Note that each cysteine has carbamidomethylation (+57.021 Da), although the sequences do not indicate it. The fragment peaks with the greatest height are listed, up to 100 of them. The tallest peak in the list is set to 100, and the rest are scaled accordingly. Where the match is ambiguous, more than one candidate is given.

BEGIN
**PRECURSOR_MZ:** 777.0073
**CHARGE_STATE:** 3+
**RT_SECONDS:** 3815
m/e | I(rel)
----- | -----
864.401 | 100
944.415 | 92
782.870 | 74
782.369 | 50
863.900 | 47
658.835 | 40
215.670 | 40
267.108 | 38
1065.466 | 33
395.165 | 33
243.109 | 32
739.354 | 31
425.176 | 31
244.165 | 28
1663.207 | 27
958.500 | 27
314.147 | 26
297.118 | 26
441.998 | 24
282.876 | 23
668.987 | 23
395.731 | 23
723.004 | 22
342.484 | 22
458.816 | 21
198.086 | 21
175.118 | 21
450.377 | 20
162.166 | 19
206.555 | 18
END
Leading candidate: EAGGQCYSCPAFQEAENRVR 60%; else none of these 40%
Assigned peaks: y(1) = 175.118, internal GGQ = 243.109, b(4)-H2O = 297.118, internal AGGQ = 314.147, b(5)-H2O = 425.176, y(11)++ = 658.835, y(13)++ = 782.369, y(13)++ M+1 = 782.870, y(14)++ = 863.900

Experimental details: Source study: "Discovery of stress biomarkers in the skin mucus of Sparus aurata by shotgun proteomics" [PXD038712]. The sample was obtained from Sparus aurata. Skin mucus diluted, solubilised with DTT/EDTA buffer, cleaned up with a 2D clean-up kit, SP3 preparation, trypsin/LysC digestion; nanoLC C18 (50 cm) on Q Exactive, positive DDA top-10 HCD. Sample details: material: skin mucus; treatment: hypoxia. Digest: trypsin. Instrument of acquisition: Q Exactive.